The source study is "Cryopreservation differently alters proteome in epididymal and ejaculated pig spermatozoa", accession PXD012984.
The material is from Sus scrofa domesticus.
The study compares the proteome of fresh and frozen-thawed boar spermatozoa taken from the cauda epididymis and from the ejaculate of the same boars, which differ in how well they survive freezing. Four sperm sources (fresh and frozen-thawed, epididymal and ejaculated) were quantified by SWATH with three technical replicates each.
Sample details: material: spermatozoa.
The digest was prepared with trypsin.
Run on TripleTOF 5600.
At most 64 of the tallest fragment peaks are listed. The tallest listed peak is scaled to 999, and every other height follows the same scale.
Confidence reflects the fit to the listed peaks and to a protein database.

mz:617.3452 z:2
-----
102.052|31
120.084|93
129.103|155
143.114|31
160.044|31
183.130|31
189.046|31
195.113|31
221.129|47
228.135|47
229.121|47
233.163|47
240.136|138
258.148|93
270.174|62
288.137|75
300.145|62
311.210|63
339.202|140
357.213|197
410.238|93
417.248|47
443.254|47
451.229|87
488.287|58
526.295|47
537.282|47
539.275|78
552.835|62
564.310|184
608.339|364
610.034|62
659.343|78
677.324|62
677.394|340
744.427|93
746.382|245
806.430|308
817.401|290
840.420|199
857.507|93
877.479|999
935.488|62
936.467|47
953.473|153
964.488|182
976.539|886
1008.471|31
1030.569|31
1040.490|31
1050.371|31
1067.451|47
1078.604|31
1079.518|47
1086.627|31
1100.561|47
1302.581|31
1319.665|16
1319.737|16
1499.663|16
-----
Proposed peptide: EKVAEILFER
Confidence: 99%
Molecular formula: C56H92N14O17
Error: -0.5 ppm
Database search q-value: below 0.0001
Order not shown by the fragments: E1-K2, F8-R10
Labelled peaks: Imm-F 120.084, b2-18 240.136, b2 258.148, y5(2+) 339.202, b3 357.213, b4-18 410.238, y3 451.229, b5-18 539.275, y4 564.310, parent-18(2+) 608.339, y5 677.394, y6 806.430, y7 877.479, y8 976.539, y9-18 1086.627